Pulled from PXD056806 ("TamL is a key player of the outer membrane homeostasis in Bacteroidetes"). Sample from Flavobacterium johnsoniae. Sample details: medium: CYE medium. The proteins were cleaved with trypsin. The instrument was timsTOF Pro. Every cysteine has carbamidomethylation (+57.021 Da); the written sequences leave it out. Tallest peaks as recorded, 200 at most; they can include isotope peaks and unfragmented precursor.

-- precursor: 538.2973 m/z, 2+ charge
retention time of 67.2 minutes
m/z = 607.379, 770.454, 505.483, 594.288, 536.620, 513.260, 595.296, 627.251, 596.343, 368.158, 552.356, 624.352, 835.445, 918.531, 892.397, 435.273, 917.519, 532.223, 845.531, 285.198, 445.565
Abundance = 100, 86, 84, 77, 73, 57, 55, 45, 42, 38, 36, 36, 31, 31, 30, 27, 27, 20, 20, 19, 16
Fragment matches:
- y5, 607.38
- y6 +Y, 770.45
- y7 +F, 917.52
- internal-GFY, 368.16
Matches:
  TGFYYIALK, highly likely, 90%
Neutral mass: 1074.580 Da | Order not fixed by the main ion series: T1-G2, Y5-K9